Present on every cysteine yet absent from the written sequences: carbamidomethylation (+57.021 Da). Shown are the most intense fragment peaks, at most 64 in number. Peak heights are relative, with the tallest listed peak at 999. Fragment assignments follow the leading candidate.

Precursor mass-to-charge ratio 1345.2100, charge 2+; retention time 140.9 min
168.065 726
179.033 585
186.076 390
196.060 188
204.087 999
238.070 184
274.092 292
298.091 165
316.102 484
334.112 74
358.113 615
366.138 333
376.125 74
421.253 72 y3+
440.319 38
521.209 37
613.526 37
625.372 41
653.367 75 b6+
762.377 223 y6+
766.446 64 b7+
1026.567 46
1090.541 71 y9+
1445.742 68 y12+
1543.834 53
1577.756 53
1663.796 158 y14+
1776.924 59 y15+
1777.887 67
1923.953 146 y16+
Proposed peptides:
1) LTSLTHLFLSMNQLTNLPEDVFR 0.90
Theoretical neutral mass: 2688.3945 Da
Precursor error: +4.1 ppm
Matched intensity: 15%
Bonds covered: 8 of 22
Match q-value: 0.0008
From protein: Carboxypeptidase N subunit 2 (zgc:153913, A0A1S3QZ02)
Position in protein: 291-313
Species: Salmo salar
Precursor neutral mass: 2688.405 Da

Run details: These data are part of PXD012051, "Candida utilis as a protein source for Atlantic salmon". The specimen is from Salmo salar. Recorded for this sample: material: blood plasma. Proteolytic enzyme: trypsin. Acquired on Q Exactive.